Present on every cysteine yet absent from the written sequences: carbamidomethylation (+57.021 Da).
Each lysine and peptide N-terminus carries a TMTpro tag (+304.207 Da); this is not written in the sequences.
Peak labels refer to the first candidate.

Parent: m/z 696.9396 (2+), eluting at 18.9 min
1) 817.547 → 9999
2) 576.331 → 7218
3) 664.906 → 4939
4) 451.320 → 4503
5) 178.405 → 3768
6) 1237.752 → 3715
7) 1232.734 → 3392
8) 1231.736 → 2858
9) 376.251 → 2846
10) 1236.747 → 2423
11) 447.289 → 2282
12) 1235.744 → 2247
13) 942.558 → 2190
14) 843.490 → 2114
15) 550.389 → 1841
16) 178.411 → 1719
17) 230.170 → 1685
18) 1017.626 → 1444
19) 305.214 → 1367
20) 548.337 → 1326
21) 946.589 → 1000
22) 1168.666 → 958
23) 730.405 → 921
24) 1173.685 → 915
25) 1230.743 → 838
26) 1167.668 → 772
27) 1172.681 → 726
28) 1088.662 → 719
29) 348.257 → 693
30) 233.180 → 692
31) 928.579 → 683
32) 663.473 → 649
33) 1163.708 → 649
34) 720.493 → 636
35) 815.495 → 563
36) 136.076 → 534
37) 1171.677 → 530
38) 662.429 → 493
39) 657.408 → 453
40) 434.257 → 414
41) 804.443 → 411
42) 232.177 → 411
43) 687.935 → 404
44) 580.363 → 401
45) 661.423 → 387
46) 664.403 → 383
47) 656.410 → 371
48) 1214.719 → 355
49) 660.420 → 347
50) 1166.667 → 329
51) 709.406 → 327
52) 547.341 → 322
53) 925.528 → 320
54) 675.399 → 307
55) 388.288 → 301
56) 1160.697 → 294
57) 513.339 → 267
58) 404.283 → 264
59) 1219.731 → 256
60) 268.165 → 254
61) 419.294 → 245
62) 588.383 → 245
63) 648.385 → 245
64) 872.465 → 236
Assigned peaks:
ion	m/z
y1	451.320
y2	550.389
y3	663.473
y4	720.493
y5	817.547
y6	946.589
y7	1017.626
b1	376.251
b2	447.289
b3	576.331
b5	730.405
b6	843.490
b7	942.558
y6-H2O	928.579
a1	348.257
a2	419.294
a3	548.337
a6	815.495
precursor-H2O++	687.935
PGL internal	268.165
whole tag	305.214
Assignment: AAEPGLVK
Reliability: 99%
Could also be: -
Error: +0.9 ppm | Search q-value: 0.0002 | Neutral mass: 1391.865 Da | Order not shown by the fragments: none

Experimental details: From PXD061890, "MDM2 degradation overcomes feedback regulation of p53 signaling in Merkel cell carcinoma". Species sampled: Homo sapiens. Digest: trypsin. Which instrument and fragmentation? Orbitrap Fusion Lumos and HCD.